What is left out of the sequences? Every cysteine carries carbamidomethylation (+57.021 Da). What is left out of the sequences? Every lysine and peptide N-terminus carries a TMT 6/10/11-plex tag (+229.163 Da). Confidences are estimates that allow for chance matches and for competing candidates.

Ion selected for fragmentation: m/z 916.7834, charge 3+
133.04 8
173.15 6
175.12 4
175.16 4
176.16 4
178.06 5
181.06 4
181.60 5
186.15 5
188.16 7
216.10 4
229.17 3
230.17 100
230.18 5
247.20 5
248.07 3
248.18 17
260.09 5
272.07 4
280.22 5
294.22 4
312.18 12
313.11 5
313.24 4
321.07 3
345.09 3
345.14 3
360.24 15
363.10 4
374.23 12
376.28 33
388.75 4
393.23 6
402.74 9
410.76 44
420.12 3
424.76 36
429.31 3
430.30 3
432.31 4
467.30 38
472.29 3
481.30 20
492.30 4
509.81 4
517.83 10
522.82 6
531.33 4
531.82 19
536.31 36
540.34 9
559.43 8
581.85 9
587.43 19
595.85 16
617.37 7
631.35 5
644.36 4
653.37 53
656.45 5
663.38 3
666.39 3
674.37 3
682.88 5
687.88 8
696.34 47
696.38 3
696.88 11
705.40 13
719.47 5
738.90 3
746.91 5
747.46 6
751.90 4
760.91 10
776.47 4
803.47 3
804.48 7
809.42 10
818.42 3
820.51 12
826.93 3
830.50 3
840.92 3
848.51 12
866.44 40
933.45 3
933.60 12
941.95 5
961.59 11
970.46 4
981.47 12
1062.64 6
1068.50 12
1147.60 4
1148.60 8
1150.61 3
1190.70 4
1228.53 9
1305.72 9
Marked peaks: y1 +K 376.28, y2 +C 536.31, y3 +C 696.34, y4 +L 809.42, y5 +G 866.44, y6 +D 981.47, y7 +S 1068.50, y8 +C 1228.53, b1 +K 587.43, b1++ 294.22, b2 +C 747.46, b2++ 374.23, b3 +T 848.51, b3++ 424.76, b4 +L 961.59, b4++ 481.30, b5 +T 1062.64, b5++ 531.82, b6 +Q 1190.70, b6++ 595.85, b7 +D 1305.72, b7++ 653.37, b8++ +S 696.88, b9++ +Q 760.91, b10++ +C 840.92, b12++ +SD 941.95, b13++ +G 970.46, b3-H2O 830.50, b4-H2O++ 472.29, b5-H2O++ 522.82, b7-H2O++ 644.36, b8-H2O++ 687.88, b9-H2O++ 751.90, b12-NH3++ 933.45, a1 559.43, a2 719.47, a3 820.51, a4 933.60, int SQ 216.10, int CS 248.07, int SDG 260.09, int CC 321.07, int CSD-H2O 345.09, int TQD 345.14, int CSD 363.10, int CSDG 420.12, imm. C(cam) 133.04, cleaved tag 230.17
Peptide matches:
* KCTLTQDSQCSDGLCCK - 0.99
Modified residues: only the fixed ones; Chemical formula: C102[13C]12H193N28[15N]3O38S4; Calculated mass: 2747.3319 Da; Order not shown by the fragments: none

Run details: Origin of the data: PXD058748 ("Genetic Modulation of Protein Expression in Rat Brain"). The sample material stems from Rattus norvegicus. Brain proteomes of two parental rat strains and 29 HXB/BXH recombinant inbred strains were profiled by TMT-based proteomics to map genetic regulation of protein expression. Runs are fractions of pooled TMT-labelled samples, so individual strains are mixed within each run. The sample: material: whole brain. Proteins were digested with trypsin. Precursors were fragmented using HCD; instrument: Orbitrap Fusion.